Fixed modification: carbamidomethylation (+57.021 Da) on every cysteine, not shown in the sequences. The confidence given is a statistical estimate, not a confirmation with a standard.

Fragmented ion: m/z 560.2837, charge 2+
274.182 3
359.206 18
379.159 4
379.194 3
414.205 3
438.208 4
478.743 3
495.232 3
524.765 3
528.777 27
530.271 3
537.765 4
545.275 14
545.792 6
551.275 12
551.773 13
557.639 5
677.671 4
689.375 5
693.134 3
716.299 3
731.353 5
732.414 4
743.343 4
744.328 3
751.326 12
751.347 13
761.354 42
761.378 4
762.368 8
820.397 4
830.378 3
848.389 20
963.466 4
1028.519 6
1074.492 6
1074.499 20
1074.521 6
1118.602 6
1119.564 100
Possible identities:
1) NFINSNASPR 60%
Measured neutral mass: 1118.553 Da
Marked peaks: 359.206 = y3 | 551.275 = prec-H2O²⁺ | 551.773 = prec-NH3²⁺ | 743.343 = b7-H2O | 744.328 = b7-NH3 | 761.354 = b7 | 820.397 = a8 | 830.378 = b8-H2O | 848.389 = b8

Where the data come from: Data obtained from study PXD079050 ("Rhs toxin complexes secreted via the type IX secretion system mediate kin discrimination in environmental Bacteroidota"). The biological material was derived from Chryseobacterium nematophagum. The sample: material: culture supernatant (secreted proteins); time: overnight culture; extract: TCA precipitation. Peptides were generated by digestion with trypsin. The data come from timsTOF HT.